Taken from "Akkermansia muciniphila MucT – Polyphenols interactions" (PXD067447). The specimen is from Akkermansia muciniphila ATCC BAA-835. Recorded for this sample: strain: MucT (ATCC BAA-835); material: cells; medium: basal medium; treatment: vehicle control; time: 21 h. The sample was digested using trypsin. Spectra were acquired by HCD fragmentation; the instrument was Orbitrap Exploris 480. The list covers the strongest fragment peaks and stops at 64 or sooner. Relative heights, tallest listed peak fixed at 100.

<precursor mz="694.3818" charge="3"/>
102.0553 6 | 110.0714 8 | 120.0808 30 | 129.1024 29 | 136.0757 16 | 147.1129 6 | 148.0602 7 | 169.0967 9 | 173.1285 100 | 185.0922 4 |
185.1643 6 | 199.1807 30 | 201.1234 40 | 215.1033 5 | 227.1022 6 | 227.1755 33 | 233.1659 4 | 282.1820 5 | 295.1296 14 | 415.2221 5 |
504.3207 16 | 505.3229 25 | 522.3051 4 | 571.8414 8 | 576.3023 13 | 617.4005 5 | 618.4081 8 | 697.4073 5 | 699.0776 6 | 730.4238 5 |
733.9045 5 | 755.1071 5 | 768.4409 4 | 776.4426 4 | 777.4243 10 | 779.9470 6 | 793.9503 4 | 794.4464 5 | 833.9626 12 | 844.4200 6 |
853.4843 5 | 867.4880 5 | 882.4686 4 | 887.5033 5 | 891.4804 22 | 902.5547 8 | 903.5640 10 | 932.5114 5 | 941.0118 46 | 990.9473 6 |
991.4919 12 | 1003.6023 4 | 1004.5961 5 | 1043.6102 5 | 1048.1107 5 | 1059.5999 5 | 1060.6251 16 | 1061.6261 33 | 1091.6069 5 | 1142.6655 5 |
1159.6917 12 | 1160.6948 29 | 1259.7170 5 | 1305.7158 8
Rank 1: SIVDLSTALARKSYPALFE
Probability correct: 90%
Alternatives: nothing close
Chemical formula: C95H153N23O29
Calculated mass: 2080.1205 Da
Cleavages seen: 8 of 18
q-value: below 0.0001
Taxon: Akkermansia muciniphila
Observed mass: 2080.124 Da
Peak annotations: a2 (173.13); y17++ (941.01); b2 (201.12); Imm-F (120.08); y16++ (891.48); Imm-Y (136.08); y2 (295.13); y5 (576.30); y15++ (833.96); y14++ (777.42); internal-PA (169.10); y1 (148.06); Imm-E (102.06); b4 (415.22); b3-H2O (282.18); y13++ (733.90); internal-VD (215.10); y16-H2O++ (882.47)